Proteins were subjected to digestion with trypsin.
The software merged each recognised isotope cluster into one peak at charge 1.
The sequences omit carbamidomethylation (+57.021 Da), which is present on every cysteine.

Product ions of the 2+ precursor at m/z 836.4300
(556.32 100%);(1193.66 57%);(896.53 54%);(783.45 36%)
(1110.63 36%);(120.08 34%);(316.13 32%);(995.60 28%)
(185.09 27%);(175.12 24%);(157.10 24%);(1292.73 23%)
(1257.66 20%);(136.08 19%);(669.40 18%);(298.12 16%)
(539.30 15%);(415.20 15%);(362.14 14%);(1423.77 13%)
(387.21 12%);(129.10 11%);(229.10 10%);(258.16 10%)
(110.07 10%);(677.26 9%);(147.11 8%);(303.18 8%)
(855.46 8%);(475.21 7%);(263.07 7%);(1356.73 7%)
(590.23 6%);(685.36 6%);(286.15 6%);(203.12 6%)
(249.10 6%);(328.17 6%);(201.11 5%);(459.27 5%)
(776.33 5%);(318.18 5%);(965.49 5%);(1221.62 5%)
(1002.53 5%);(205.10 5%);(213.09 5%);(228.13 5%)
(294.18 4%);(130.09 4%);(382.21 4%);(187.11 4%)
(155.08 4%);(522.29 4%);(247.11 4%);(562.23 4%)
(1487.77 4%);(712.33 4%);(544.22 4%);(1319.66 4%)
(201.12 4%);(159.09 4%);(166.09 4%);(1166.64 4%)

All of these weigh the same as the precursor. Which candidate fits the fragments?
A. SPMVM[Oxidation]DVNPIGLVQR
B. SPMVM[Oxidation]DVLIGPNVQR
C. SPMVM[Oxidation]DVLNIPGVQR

The answer is C, SPMVM[Oxidation]DVLNIPGVQR. Matched b and y ions: 14 for A, 15 for B and 18 for C.

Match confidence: confident
Fragment matches:
  175.12 y1
  303.18 y2
  459.27 y4
  556.32 y5
  669.40 y6
  783.45 y7
  896.53 y8
  995.60 y9
  1110.63 y10
  1257.66 y11
  1356.73 y12
  1487.77 y13
  185.09 b2
  316.13 b3
  415.20 b4
  562.23 b5
  677.26 b6
  776.33 b7
  286.15 y2-NH3
  539.30 y5-NH3
  1193.66 y11-CH4SO
  1292.73 y12-CH4SO
  1423.77 y13-CH4SO
  298.12 b3-H2O
  544.22 b5-H2O
  712.33 b7-CH4SO
  157.10 a2
  387.21 a4
  155.08 PG internal
  201.11 PM-CO internal
  228.13 LN internal
  229.10 PM internal
  247.11 VM[Oxidation] internal
  263.07 M[Oxidation]D internal
  328.17 PMV internal
  362.14 VM[Oxidation]D internal
  382.21 NIPG internal
  590.23 PMVM[Oxidation]D internal